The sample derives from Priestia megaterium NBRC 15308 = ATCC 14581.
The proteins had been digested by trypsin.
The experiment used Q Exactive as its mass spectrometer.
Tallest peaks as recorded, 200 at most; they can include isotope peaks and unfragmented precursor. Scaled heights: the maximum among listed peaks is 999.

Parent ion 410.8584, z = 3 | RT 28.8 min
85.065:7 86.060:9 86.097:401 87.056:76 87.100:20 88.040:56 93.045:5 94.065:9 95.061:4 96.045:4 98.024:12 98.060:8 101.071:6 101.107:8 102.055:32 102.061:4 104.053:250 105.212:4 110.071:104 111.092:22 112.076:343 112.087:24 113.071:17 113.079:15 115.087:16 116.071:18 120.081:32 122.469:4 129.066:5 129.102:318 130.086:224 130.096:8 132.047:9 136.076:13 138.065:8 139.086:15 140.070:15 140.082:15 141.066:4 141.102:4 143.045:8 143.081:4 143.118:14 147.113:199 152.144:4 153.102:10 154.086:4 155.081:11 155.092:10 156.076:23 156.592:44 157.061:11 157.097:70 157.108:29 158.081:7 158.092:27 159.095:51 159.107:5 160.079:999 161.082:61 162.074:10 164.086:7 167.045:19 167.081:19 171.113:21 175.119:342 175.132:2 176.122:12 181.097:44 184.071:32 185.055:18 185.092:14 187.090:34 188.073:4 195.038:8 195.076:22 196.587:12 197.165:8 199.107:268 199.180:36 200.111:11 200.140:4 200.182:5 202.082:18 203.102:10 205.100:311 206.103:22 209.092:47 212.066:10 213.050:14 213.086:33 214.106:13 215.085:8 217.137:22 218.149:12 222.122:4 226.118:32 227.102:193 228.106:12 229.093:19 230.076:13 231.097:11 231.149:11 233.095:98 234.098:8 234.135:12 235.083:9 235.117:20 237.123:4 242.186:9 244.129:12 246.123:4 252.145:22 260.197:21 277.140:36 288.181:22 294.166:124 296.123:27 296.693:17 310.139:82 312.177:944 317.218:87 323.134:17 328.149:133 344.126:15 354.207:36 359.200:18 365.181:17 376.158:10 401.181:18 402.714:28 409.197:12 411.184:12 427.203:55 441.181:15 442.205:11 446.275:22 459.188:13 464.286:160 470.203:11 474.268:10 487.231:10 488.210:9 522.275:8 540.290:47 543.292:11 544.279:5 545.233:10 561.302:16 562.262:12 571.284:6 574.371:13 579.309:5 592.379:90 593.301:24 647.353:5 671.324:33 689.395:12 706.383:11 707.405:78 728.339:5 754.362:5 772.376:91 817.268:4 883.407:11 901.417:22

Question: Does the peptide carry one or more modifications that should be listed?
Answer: No.

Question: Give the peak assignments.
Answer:
m/z 175.12: y1
m/z 312.18: y2
m/z 156.59: y2 2+
m/z 427.20: y3
m/z 214.11: y3 2+
m/z 540.29: y4
m/z 671.32: y5
m/z 772.38: y6
m/z 901.42: y7
m/z 233.10: b2
m/z 459.19: b4
m/z 157.11: y1-H2O
m/z 158.09: y1-NH3
m/z 294.17: y2-H2O
m/z 409.20: y3-H2O
m/z 522.28: y4-H2O
m/z 754.36: y6-H2O
m/z 883.41: y7-H2O
m/z 442.21: y7-H2O 2+
m/z 215.09: b2-H2O
m/z 441.18: b4-H2O
m/z 205.10: a2
m/z 310.14: TPE-H2O internal
m/z 328.15: TPE internal
m/z 86.10: immonium L/I
m/z 88.04: immonium D
m/z 102.06: immonium E
m/z 104.05: immonium M
m/z 110.07: immonium H
m/z 112.09: immonium R-NH3
m/z 87.10: immonium L/I isotope
m/z 176.12: y1 isotope
m/z 206.10: a2 isotope
m/z 234.10: b2 isotope

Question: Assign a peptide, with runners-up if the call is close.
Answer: MTPETMIDHR, probability 0.99

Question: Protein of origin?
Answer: UPF0358 protein BG04_3661 (BG04_3661, A0A0B6AE67), residues 1 to 10.

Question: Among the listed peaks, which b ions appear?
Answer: b2 and b4.

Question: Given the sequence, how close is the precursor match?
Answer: Calculated m/z 410.8584 implies an error of +0.1 ppm.